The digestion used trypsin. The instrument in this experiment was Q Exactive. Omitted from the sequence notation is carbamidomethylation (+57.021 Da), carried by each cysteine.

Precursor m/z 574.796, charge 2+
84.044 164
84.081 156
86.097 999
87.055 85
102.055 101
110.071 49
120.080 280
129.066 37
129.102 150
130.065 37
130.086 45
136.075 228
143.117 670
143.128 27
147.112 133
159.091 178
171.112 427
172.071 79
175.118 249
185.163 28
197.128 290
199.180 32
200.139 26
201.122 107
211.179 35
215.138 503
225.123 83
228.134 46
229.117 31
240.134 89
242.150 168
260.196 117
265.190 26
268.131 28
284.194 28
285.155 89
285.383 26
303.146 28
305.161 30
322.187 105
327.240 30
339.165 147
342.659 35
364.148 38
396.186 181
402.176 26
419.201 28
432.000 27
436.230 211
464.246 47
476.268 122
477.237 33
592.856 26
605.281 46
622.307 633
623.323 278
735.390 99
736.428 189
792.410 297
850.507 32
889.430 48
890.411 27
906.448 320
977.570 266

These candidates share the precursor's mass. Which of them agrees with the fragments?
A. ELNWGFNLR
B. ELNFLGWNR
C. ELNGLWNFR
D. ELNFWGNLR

C
A count of matched b and y ions gives 3 for A, 3 for B, 7 for C and 3 for D.

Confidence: 0.99
Assignments:
m/z 86.097: imm L/I
m/z 143.117: int GL-CO
m/z 622.307: y_4
m/z 215.138: a_2
m/z 171.112: int GL
m/z 906.448: y_7
m/z 792.410: y_6
m/z 120.080: imm F
m/z 175.118: y_1
m/z 436.230: y_3
m/z 396.186: b_4-H2O
m/z 159.091: imm W
m/z 84.044: imm E-H2O
m/z 339.165: b_3-H2O
m/z 322.187: y_2
m/z 102.055: a_1
m/z 735.390: y_5
m/z 285.155: int LNG
m/z 87.055: imm N
m/z 225.123: b_2-H2O
m/z 172.071: int NG
m/z 889.430: y_7-NH3
m/z 605.281: y_4-NH3
m/z 228.134: int LN
m/z 305.161: y_2-NH3
m/z 303.146: y_4-NH3(2+)
m/z 419.201: y_3-NH3
m/z 200.139: int LN-CO